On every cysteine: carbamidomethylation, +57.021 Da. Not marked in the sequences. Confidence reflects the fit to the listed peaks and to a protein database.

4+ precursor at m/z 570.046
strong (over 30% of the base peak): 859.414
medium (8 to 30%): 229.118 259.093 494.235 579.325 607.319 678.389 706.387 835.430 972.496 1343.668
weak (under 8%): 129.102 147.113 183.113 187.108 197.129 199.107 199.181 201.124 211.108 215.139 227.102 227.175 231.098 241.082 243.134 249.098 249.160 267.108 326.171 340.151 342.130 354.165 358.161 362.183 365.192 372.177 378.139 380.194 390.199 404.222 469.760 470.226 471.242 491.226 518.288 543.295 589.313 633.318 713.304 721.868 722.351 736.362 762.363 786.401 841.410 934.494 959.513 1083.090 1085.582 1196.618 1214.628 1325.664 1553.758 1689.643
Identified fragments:
147.113	y1 +K
390.199	y3 +NE
518.288	y4 +K
633.318	y5 +D
762.363	y6 +E
859.414	y7 +P
972.496	y8 +L
1085.582	y9 +I
543.295	y9^2
1214.628	y10 +E
1343.668	y11 +E
721.868	y12^2 +V
786.401	y13^2 +E
365.192	b3 +VQH
494.235	b4 +E
607.319	b5 +I
706.387	b6 +V
835.430	b7 +E
934.494	b8 +V
129.102	y1-H2O
841.410	y7-H2O
1196.618	y10-H2O
1325.664	y11-H2O
1553.758	y13-H2O
211.108	b2-NH3
589.313	b5-H2O
579.325	a5
678.389	a6
199.107	internal PE-CO
199.181	internal IL-CO
201.124	internal VE-CO
215.139	internal EI-CO
227.102	internal PE
227.175	internal IL
229.118	internal VE
231.098	internal EE-CO
241.082	internal EE-H2O
243.134	internal EI
249.098	internal HE-H2O
259.093	internal EE
267.108	internal HE
340.151	internal EVE-H2O
342.130	internal PED
354.165	internal EEI-H2O
358.161	internal EVE
362.183	internal HEI-H2O
372.177	internal EEI
380.194	internal HEI
470.226	internal PEDK
471.242	internal EIVE
713.304	internal PEDKNE
Shortlist:
#1 VQHEIVEVEEILPEDKNEK, 99%
Modifications: none
Chemical formula: C99H161N25O36
Theoretical neutral mass: 2276.1536 Da
Intensity explained: 93%
Backbone bonds with an ion: 15 of 18
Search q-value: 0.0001
Taxon: Plasmodium falciparum

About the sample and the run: Species of origin: Plasmodium falciparum 3D7. Experimental condition: strain: 3D7; material: schizont-stage parasites (saponin-lysed infected erythrocytes); treatment: vehicle (DMSO); time: 11 hours labelling, 34 to 45 hours post-invasion; medium: RPMI 1640 with Albumax II; extract: YnMyr-labelled proteins, neutravidin enriched. The enzyme used for digestion was trypsin. MS used: Q Exactive.